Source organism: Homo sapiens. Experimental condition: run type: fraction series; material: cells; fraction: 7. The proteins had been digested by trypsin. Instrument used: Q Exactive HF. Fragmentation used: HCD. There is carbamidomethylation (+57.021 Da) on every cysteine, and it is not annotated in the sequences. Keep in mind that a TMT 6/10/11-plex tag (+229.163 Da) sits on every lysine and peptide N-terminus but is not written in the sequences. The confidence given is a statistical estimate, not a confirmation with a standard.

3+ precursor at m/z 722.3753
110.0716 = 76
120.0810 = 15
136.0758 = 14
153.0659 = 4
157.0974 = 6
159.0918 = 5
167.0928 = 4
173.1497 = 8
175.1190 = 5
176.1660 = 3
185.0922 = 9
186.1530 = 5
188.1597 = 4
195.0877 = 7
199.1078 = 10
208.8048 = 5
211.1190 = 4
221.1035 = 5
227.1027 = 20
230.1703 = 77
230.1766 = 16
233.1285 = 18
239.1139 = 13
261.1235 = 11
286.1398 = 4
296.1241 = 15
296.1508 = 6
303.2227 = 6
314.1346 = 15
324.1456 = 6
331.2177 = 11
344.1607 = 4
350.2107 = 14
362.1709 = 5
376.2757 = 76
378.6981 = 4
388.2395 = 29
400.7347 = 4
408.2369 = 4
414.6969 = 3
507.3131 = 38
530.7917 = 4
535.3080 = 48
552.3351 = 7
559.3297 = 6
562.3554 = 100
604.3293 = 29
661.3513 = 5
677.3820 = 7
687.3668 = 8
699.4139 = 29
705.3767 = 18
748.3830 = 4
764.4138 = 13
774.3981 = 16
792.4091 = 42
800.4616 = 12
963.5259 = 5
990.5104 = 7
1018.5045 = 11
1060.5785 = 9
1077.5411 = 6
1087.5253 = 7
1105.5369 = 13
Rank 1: TGFS(-18.01)TSPESPYTHWK
ID confidence: 0.65
Alternative assignments: TGFSTS(-18.01)PESPYTHWK (0.15); TGFST(-18.01)SPESPYTHWK (0.05)
Precursor neutral mass: 2164.104 Da
Peak assignments (top candidate): 110.0716 imm(H), 120.0810 imm(F), 136.0758 imm(Y), 157.0974 internal-SP-CO, 159.0918 imm(W), 185.0922 internal-SP, 199.1078 internal-PE-CO, 211.1190 internal-TH-CO, 221.1035 internal-TH-H2O, 227.1027 internal-PE, 230.1703 whole tag, 233.1285 internal-PY-CO, 239.1139 internal-TH, 261.1235 internal-PY, 286.1398 internal-TSP, 296.1241 internal-SPE-H2O, 296.1508 internal-HW-CO, 303.2227 a1, 314.1346 internal-SPE, 324.1456 internal-HW, 331.2177 b1, 344.1607 internal-PYT-H2O, 350.2107 y3++, 362.1709 internal-PYT, 376.2757 y1, 388.2395 b2, 400.7347 y4++, 507.3131 a3, 530.7917 y6++, 535.3080 b3, 562.3554 y2, 604.3293 b4, 677.3820 a5, 699.4139 y3, 705.3767 b5, 764.4138 a6, 774.3981 b6-H2O, 792.4091 b6, 800.4616 y4, 963.5259 y5, 990.5104 a8, 1018.5045 b8, 1060.5785 y6, 1077.5411 a9, 1087.5253 b9-H2O, 1105.5369 b9